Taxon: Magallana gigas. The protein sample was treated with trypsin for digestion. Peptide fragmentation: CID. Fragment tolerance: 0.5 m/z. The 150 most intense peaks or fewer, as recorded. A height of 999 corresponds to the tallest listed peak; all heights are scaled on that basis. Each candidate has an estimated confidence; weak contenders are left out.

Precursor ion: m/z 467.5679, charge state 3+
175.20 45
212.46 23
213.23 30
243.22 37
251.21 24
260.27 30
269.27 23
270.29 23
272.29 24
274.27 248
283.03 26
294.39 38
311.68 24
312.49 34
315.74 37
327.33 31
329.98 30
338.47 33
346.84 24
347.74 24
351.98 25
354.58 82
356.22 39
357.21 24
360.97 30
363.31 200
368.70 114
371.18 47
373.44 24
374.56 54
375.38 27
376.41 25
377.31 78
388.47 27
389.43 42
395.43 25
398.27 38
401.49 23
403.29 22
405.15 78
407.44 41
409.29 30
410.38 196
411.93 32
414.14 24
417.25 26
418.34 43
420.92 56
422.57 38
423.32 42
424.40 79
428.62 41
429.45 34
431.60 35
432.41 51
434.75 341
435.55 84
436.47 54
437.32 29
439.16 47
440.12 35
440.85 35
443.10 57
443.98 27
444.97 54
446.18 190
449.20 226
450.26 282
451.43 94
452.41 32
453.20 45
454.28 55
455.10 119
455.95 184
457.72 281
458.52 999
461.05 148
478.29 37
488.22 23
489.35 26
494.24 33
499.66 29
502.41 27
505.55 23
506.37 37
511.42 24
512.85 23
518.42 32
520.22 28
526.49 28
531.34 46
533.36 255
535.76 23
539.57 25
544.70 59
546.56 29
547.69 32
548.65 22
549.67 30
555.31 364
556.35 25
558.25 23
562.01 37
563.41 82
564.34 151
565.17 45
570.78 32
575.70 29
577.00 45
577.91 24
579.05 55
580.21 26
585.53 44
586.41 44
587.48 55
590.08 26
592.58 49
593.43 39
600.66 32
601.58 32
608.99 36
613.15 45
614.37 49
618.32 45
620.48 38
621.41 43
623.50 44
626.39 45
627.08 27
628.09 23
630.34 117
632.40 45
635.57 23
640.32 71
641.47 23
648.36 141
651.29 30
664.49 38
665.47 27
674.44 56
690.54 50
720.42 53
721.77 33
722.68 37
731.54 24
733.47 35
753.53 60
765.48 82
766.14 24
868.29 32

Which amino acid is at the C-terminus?
R = arginine.

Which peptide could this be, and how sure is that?
FLHGANIDSGDVR (confidence 99%)

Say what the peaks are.
175.20: y1 | 274.27: y2 | 398.27: b3 | 434.75: b8++ | 446.18: y4 | 533.36: y5 | 555.31: b11-H2O++ | 564.34: b11++ | 630.34: y6-H2O | 648.36: y6

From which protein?
Collagen alpha-3(VI) chain (A0A8W8KTL2), residues 2488 to 2500.

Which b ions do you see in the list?
b3, b8 and b11.

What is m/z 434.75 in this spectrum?
The signal at m/z 434.75 is annotated b8++: the first 8 residues (FLHGANID), charge 2+.

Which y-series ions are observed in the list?
y1, y2, y4, y5 and y6.